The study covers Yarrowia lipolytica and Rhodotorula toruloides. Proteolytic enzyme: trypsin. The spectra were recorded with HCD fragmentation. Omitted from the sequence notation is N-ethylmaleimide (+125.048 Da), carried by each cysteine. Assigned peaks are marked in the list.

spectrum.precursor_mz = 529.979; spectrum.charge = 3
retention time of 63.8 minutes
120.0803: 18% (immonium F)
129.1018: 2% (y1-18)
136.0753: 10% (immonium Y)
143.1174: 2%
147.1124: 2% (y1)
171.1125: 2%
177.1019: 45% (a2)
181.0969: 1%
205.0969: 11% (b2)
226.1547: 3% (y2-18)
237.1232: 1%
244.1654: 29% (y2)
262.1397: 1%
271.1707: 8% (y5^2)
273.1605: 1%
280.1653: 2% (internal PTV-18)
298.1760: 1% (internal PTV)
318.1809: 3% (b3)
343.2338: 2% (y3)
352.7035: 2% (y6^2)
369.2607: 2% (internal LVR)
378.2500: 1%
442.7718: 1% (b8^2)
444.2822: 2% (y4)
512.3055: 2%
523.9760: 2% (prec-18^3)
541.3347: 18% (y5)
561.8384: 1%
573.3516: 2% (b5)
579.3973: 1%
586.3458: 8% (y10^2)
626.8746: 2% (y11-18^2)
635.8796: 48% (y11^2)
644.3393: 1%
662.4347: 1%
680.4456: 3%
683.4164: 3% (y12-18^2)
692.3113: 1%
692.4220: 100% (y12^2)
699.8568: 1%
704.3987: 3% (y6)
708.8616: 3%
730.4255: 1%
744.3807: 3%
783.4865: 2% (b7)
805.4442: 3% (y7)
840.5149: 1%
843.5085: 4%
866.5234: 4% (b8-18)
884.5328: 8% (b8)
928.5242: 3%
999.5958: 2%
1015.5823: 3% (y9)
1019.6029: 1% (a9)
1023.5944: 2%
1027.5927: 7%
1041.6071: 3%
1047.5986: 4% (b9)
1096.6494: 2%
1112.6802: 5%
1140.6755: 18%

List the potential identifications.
{"GFLVRPITYPTVPK": "99%"}